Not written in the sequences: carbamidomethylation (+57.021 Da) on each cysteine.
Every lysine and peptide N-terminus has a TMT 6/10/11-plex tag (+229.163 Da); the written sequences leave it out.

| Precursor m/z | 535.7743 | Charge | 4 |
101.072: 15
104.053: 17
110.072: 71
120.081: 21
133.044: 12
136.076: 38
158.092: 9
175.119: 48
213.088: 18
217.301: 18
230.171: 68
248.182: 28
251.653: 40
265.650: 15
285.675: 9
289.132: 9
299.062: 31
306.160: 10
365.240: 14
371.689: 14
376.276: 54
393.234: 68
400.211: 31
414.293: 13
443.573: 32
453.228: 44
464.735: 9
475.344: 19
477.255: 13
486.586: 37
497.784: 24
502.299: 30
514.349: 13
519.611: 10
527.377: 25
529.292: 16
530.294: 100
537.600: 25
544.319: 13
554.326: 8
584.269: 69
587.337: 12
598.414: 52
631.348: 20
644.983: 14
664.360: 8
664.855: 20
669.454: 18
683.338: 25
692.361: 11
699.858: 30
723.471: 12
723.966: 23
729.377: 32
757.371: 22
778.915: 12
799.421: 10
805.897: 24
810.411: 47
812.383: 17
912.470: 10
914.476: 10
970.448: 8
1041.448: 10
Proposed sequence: YHPDKGGDEVMFMR
Confidence in the match: 0.99
Mods: only the fixed ones | Calculated mass: 2139.0647 Da | Error: +1.6 ppm | Share of listed intensity explained: 61% | Cleavages seen: 11 of 13 | Protein match: SEC63 homolog, protein translocation regulator (Sec63, A0A8I5ZYJ9) | Location: 131-144 | Order not shown by the fragments: G6-D8
Peak assignments:
* 175.119 = y1+
* 306.160 = y2+
* 453.228 = y3+
* 584.269 = y4+
* 683.338 = y5+
* 812.383 = y6+
* 1041.448 = y9+
* 699.858 = y10++
* 757.371 = y11++
* 805.897 = y12++
* 537.600 = y12+++
* 393.234 = b1+
* 530.294 = b2+
* 265.650 = b2++
* 371.689 = b4++
* 664.855 = b8++
* 443.573 = b8+++
* 729.377 = b9++
* 486.586 = b9+++
* 778.915 = b10++
* 519.611 = b10+++
* 158.092 = y1-NH3+
* 289.132 = y2-NH3+
* 365.240 = a1+
* 502.299 = a2+
* 213.088 = int(PD)
* 587.337 = int(DKGG)
* 799.421 = int(PDKGGD)
* 104.053 = imm. M
* 110.072 = imm. H
* 120.081 = imm. F
* 136.076 = imm. Y
* 230.171 = tag ion

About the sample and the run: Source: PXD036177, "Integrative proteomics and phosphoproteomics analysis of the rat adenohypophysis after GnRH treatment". The material is from Rattus norvegicus. Experimental condition: material: adenohypophysis; multiplexed conditions: negative control and GnRH (gonadorelin) treated. Digestion protease: trypsin. Acquisition: HCD on Q Exactive HF.